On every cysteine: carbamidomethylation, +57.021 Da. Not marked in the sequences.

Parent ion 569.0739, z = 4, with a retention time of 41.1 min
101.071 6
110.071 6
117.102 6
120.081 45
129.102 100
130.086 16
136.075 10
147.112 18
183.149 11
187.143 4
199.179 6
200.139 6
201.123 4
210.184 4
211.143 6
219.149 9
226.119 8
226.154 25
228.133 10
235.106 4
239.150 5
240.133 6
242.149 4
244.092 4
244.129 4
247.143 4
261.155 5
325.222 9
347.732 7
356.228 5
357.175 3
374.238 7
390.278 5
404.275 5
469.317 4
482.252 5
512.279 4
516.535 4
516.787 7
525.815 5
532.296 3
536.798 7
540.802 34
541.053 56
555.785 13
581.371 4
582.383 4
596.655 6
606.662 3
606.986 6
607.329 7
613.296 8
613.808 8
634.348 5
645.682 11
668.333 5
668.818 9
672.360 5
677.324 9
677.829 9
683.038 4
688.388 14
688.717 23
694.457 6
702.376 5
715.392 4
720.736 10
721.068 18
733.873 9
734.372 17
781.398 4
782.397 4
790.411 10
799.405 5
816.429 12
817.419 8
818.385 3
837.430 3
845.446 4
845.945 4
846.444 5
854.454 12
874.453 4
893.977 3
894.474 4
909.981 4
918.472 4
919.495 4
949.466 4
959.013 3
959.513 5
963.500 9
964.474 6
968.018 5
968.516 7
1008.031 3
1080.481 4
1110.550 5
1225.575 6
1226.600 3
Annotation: 147.11 y1 | 261.16 y2 | 374.24 y3 | 702.38 y6 | 816.43 y7 | 963.50 y8 | 482.25 y8 2+ | 1110.55 y9 | 555.79 y9 2+ | 1225.58 y10 | 613.30 y10 2+ | 677.32 y11 2+ | 733.87 y12 2+ | 790.41 y13 2+ | 854.45 y14 2+ | 918.47 y15 2+ | 968.02 y16 2+ | 645.68 y16 3+ | 688.39 y17 3+ | 516.54 y17 4+ | 720.74 y18 3+ | 540.80 y18 4+ | 211.14 b2 | 694.46 b6 | 347.73 b6 2+ | 404.28 b7 2+ | 129.10 y1-H2O | 130.09 y1-NH3 | 244.13 y2-NH3 | 356.23 y3-H2O | 799.41 y7-NH3 | 668.33 y11-H2O 2+ | 668.82 y11-NH3 2+ | 781.40 y13-H2O 2+ | 845.45 y14-H2O 2+ | 845.95 y14-NH3 2+ | 909.98 y15-NH3 2+ | 959.01 y16-H2O 2+ | 959.51 y16-NH3 2+ | 183.15 a2 | 325.22 int PKV | 357.18 int LQD | 581.37 int PKVQK | 101.07 imm Q | 120.08 imm F | 516.79 y17 4+ isotope | 541.05 y18 4+ isotope | 677.83 y11 2+ isotope | 688.72 y17 3+ isotope | 721.07 y18 3+ isotope | 846.44 y14-NH3 2+ isotope | 968.52 y16 2+ isotope
Potential peptides:
  IPKVQKLLQDFFNGRDLNK, 99%
PTMs: none
Chemical formula: C104H169N29O28
Error: -1.2 ppm
Explained intensity: 69%
Cleavages seen: 16 of 18
Protein: Heat shock 70 kDa protein 1A (HSPA1A, P0DMV8)
Neutral mass: 2272.266 Da
Order not fixed by the main ion series: G14-D16

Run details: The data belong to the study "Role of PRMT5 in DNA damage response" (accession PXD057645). The sample under study is from Homo sapiens. Sample conditions: treatment: untreated. The protease used was trypsin. The fragmentation method was HCD, and the measurements were made on Orbitrap Exploris 240.